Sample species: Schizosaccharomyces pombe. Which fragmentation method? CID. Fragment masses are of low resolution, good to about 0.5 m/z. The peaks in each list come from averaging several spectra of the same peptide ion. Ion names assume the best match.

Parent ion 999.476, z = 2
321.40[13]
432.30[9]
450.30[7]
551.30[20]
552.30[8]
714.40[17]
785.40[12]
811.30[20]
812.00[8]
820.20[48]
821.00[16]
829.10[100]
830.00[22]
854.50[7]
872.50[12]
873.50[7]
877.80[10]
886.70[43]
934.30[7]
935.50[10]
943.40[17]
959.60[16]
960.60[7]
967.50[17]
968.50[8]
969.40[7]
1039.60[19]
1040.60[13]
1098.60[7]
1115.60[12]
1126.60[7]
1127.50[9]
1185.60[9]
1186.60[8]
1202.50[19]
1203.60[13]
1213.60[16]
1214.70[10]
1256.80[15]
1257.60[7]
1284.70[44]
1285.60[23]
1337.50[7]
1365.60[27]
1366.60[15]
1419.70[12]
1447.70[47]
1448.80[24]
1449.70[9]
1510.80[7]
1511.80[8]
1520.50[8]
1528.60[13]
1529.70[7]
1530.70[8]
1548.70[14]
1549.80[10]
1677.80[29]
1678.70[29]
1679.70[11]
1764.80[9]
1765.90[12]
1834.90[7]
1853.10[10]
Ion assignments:
y3	321.40
y4-H2O	432.30
y4	450.30
y5	551.30
y5 M+1	552.30
y6	714.40
y7	785.40
y14-H2O^2+	820.20
y14^2+	829.10
y8-H2O	854.50
y8	872.50
y8 M+1	873.50
y15^2+	886.70
y9	959.60
y9 M+1	960.60
b8	1039.60
b8 M+1	1040.60
y10	1115.60
b9	1126.60
y11-NH3 or a10	1185.60
y11	1202.50
y11 M+1	1203.60
b10	1213.60
b10 M+1	1214.70
b11	1284.70
b11 M+1	1285.60
y12	1365.60
y12 M+1	1366.60
a12	1419.70
b12	1447.70
b12 M+1	1448.80
y13-H2O	1510.80
y13	1528.60
y13 M+1	1529.70
b13-H2O	1530.70
b13	1548.70
b13 M+1	1549.80
b14	1677.80
b14 M+1	1678.70
b15	1764.80
b15 M+1	1765.90
b16-NH3	1834.90
Candidates: {"ILDQYYSRSSAYTESSK": "99%"}
Modifications: none | Elemental formula: C87H132N22O32 | Monoisotopic mass: 1996.9378 Da | Share of listed intensity explained: 76% | Protein: V-type proton ATPase subunit B (vma2, P31411) | Position in protein: 477-493 | Organism: Schizosaccharomyces pombe | Residues the ladder does not order: S16-K17